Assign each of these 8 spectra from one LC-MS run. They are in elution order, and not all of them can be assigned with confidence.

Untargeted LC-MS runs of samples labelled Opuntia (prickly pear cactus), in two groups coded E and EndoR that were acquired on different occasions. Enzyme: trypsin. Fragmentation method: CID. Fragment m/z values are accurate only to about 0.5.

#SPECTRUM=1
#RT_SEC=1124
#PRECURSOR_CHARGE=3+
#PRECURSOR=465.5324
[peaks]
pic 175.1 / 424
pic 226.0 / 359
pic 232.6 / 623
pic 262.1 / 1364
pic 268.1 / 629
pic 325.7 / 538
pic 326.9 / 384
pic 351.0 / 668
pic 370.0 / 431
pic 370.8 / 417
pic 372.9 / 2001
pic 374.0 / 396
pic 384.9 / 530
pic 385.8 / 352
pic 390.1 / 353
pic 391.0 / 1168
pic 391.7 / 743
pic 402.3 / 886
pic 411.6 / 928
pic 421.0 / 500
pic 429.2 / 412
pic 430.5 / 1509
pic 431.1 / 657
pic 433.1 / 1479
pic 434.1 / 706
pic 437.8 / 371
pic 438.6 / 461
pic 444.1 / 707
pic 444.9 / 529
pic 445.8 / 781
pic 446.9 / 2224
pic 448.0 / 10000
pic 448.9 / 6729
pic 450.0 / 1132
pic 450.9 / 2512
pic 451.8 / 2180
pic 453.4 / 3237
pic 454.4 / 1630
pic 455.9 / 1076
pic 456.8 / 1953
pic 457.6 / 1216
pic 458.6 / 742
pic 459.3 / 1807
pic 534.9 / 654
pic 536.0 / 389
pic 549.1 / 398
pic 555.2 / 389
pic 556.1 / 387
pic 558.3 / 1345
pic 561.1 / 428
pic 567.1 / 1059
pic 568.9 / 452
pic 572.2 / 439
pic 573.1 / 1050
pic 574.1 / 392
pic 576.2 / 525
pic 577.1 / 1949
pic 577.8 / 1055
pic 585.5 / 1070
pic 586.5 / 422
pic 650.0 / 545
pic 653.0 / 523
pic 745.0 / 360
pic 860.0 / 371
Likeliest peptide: KEEGEGDDAW(+15.99)SR (65%)
Precursor neutral mass: 1393.575 Da
Fragment ions: 175.1 y(1), 262.1 y(2), 411.6 y(7)++, 444.1 b(4), 573.1 b(5), 567.1 b(10)++, 555.2 b(5)-H2O, 558.3 b(10)-H2O++, 574.1 b(5) isotope

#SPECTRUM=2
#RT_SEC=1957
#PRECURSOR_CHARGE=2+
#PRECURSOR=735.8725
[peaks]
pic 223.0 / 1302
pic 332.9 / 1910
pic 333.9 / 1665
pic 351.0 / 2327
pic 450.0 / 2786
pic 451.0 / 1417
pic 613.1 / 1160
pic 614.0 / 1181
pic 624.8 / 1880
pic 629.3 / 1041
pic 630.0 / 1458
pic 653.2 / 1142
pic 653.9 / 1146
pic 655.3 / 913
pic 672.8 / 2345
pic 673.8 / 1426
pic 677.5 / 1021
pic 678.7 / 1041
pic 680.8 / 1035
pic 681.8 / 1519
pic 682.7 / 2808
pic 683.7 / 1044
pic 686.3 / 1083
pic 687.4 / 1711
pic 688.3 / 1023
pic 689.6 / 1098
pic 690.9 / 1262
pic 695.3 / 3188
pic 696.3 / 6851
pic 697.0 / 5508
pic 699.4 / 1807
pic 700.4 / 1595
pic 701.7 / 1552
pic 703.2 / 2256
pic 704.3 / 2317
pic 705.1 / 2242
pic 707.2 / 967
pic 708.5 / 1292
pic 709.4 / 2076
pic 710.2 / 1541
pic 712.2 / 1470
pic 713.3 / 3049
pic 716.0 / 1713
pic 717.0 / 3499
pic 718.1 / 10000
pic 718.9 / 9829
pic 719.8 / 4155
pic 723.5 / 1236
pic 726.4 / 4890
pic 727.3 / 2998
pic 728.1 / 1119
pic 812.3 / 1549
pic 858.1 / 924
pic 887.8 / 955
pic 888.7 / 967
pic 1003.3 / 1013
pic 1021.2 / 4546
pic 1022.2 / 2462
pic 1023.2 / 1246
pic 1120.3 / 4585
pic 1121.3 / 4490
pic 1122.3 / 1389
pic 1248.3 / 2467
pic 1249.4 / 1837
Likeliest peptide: LVGGGLHNSSVVQGM(+15.99) (50%)
Precursor neutral mass: 1469.730 Da
Fragment ions: 223.0 y(2), 351.0 y(3), 450.0 y(4), 1021.2 b(11), 1120.3 b(12), 1248.3 b(13), 332.9 y(3)-H2O, 1003.3 b(11)-H2O, 726.4 parent-H2O++, 1022.2 b(11) isotope, 1249.4 b(13) isotope

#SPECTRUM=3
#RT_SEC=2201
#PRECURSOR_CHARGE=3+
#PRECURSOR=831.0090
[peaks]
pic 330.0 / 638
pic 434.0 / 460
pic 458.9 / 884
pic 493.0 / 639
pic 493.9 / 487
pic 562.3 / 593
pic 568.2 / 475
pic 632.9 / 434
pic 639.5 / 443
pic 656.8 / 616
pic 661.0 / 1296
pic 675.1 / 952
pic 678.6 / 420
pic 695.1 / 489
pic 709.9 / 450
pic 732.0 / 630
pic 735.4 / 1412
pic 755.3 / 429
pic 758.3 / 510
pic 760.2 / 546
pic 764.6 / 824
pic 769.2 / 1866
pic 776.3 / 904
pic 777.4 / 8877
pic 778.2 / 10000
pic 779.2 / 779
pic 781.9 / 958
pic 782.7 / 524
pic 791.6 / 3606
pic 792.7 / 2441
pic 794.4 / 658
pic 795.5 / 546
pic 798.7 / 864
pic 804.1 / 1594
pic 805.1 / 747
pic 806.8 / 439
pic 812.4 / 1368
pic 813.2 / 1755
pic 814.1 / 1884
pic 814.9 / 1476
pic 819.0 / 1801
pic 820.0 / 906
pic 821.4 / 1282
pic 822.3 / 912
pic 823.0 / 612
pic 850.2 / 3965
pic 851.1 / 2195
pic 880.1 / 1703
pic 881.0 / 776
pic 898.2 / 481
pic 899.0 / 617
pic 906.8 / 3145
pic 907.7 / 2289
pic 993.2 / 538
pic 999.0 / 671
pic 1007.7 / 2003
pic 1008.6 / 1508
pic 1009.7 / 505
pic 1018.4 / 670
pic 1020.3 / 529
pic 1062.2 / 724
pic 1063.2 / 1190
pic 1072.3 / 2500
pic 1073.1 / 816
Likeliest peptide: EAM(+15.99)EW(+15.99)LDDNQSAEKEDYEEK (40%)
Precursor neutral mass: 2490.005 Da
Fragment ions: 812.4 y(6), 678.6 y(11)++, 735.4 y(12)++, 850.2 y(14)++, 906.8 y(15)++, 764.6 a(6) or y(18)+++

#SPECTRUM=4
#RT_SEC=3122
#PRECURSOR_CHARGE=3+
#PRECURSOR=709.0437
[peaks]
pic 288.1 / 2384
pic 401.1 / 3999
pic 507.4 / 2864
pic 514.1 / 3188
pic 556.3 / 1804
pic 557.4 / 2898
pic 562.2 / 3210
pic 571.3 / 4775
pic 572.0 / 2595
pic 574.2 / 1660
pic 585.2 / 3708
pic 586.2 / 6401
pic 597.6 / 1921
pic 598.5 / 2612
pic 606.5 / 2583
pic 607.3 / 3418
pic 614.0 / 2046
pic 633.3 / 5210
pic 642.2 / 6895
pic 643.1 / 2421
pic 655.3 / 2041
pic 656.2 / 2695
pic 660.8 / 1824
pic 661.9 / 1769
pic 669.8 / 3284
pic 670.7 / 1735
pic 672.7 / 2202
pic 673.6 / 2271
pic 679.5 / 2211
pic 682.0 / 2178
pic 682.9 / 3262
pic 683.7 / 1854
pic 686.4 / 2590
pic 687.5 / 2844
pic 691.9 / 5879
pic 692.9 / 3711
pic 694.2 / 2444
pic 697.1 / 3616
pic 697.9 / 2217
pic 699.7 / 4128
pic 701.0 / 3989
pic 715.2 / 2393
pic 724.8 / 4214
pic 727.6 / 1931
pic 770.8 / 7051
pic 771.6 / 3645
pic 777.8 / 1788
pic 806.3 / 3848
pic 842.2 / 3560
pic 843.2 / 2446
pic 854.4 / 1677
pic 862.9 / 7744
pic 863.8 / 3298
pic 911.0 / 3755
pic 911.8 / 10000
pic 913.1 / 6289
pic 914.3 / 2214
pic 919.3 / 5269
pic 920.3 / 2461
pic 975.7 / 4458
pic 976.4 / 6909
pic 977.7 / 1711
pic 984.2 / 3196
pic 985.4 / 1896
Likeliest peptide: no peptide assigned
Precursor neutral mass: 2124.109 Da

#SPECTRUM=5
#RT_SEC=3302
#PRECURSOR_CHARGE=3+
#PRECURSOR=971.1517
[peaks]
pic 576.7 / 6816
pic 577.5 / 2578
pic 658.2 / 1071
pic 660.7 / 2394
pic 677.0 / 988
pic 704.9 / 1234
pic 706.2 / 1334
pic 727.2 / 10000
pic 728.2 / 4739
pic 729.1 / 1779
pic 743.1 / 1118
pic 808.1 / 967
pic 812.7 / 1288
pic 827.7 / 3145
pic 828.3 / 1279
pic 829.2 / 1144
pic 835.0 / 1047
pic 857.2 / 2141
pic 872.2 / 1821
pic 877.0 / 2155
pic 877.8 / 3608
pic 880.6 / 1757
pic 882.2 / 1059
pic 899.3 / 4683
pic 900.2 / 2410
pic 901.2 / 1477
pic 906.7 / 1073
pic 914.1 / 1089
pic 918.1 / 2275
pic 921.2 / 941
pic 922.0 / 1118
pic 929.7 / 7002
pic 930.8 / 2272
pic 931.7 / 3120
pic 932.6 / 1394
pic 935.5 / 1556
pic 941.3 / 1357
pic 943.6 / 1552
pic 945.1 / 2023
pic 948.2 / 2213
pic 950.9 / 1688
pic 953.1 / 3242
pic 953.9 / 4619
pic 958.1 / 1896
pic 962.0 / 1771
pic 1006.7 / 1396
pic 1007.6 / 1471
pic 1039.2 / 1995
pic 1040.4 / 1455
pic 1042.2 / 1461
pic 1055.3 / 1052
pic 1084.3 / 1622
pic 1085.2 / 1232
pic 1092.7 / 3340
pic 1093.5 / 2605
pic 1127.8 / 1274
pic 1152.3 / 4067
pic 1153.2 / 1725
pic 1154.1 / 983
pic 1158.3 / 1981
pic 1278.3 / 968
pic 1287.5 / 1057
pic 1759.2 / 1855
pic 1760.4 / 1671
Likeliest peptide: ISGVTAEGSGVTVEGC(+57.02)AP(+15.99)APGVATPPLADSK (25%)
Precursor neutral mass: 2910.433 Da
Fragment ions: 727.2 y(7), 828.3 y(8), 899.3 y(9), 1055.3 y(11), 1152.3 y(12), 576.7 y(12)++, 812.7 y(17)++, 877.8 y(18)++, 1127.8 y(24)++, 1278.3 y(27)++, 658.2 b(7), 958.1 b(11), 1158.3 b(13), 1287.5 b(14), 1006.7 b(22)++, 1042.2 b(23)++, 1092.7 b(24)++, 882.2 y(9)-NH3, 948.2 b(21)-H2O++, 728.2 y(7) isotope, 900.2 y(9) isotope, 1153.2 y(12) isotope

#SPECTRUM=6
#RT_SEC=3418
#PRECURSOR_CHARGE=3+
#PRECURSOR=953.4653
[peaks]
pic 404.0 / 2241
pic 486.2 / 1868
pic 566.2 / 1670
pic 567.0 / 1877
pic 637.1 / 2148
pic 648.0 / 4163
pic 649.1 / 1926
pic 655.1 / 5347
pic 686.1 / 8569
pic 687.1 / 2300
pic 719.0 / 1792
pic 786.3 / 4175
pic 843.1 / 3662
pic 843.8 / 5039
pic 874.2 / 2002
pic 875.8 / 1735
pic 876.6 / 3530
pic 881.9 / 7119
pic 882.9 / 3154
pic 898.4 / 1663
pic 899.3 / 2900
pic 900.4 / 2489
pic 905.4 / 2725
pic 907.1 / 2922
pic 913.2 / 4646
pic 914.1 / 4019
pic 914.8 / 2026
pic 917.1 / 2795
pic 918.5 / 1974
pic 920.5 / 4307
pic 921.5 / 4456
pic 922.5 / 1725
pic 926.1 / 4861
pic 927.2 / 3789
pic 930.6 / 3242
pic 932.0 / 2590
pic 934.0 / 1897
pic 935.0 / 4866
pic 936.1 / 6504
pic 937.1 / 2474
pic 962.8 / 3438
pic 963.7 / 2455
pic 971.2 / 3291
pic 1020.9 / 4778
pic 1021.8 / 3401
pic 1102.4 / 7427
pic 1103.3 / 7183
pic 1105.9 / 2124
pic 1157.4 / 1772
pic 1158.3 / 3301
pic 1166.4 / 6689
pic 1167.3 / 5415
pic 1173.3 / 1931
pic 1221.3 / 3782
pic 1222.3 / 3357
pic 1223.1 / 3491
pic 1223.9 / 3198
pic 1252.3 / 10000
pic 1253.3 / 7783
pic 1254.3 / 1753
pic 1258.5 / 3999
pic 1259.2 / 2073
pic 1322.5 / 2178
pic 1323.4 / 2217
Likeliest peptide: TLQALQYVQQNPDEVC(+57.02)PAGWKP(+15.99)GDK (35%); else TLQALQYVQQNPDEVC(+57.02)PAGW(+15.99)KPGDK (30%)
These differ only in where the modification sits.
Precursor neutral mass: 2857.374 Da
Fragment ions, taking the likeliest candidate: 566.2 y(10)++, 786.3 y(14)++, 843.8 y(15)++, 648.0 y(17)+++, 1020.9 y(18)++, 1102.4 y(19)++, 1166.4 y(20)++, 1223.1 y(21)++, 1258.5 y(22)++, 1322.5 y(23)++, 898.4 y(16)-H2O++, 971.2 y(17)++ or y(9)

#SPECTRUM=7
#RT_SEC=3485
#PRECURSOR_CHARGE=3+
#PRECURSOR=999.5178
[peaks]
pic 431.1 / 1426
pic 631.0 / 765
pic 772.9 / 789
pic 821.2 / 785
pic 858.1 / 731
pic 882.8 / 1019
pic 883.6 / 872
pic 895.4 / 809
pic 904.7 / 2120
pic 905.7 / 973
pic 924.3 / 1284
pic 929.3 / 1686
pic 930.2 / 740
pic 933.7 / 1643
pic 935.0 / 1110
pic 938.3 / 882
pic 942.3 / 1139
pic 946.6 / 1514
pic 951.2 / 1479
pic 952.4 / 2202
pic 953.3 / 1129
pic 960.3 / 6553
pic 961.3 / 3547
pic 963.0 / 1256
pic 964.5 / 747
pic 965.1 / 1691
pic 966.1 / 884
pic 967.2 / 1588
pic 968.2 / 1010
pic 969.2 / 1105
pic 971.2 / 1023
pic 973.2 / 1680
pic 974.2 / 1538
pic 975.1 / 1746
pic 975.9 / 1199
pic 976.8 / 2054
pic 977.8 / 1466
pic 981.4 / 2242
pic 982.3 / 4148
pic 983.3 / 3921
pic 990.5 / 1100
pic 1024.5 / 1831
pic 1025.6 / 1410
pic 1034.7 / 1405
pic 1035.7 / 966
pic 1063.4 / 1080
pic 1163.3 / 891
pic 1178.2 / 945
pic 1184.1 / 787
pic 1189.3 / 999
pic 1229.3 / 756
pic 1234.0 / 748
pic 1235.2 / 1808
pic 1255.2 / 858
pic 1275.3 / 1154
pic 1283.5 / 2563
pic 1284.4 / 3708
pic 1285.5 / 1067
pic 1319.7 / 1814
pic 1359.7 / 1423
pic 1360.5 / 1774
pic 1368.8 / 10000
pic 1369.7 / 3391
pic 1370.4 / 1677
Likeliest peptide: THVLAPSATAPGATTSTSLTW(+15.99)GGGDLVAVGGK (35%)
Precursor neutral mass: 2995.532 Da
Fragment ions: 431.1 y(5), 1024.5 y(22)++, 933.7 b(20)++, 1034.7 b(21)++, 1063.4 b(22)++, 1234.0 b(26)++, 1368.8 b(29)++, 1229.3 y(27)-H2O++, 1359.7 b(29)-H2O++ or b(15)-NH3

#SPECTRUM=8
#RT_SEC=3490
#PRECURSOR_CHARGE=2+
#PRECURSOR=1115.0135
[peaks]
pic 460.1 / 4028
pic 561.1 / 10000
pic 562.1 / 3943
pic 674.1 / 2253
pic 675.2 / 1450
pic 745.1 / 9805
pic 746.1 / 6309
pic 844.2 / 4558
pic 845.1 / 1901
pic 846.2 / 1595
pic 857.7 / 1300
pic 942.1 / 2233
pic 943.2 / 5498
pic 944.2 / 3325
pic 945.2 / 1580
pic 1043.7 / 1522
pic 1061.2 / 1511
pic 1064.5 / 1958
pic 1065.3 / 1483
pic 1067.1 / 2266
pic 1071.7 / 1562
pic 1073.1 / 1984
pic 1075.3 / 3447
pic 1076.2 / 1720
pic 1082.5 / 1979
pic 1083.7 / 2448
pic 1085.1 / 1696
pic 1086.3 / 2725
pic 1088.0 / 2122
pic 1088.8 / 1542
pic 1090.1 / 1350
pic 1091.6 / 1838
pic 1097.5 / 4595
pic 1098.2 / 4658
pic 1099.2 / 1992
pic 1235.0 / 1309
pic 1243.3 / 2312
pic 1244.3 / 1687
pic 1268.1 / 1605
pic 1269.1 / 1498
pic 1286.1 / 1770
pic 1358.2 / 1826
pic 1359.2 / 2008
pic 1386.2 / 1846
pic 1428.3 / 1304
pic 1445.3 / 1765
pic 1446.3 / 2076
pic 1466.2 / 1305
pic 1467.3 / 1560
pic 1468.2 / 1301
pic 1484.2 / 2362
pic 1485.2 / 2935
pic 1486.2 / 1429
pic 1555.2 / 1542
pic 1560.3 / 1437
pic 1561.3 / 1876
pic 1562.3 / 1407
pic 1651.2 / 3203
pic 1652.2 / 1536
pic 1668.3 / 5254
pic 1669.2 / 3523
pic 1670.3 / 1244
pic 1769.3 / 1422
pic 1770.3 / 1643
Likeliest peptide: YEDN(+0.98)FDSNSNVVVAITPTDK (45%); else YEDNFDSN(+0.98)SNVVVAITPTDK (30%); else YEDNFDSNSN(+0.98)VVVAITPTDK (15%)
These differ only in where the modification sits.
Precursor neutral mass: 2228.012 Da
Fragment ions, taking the likeliest candidate: 460.1 y(4), 561.1 y(5), 674.1 y(6), 745.1 y(7), 844.2 y(8), 943.2 y(9), 1243.3 y(12), 1073.1 b(9), 1286.1 b(11), 1484.2 b(13), 1555.2 b(14), 1668.3 b(15), 1268.1 b(11)-H2O, 1467.3 b(13)-NH3, 562.1 y(5) isotope, 845.1 y(8) isotope, 944.2 y(9) isotope, 1244.3 y(12) isotope, 1269.1 b(11)-H2O isotope, 1468.2 b(13)-NH3 isotope, 1669.2 b(15) isotope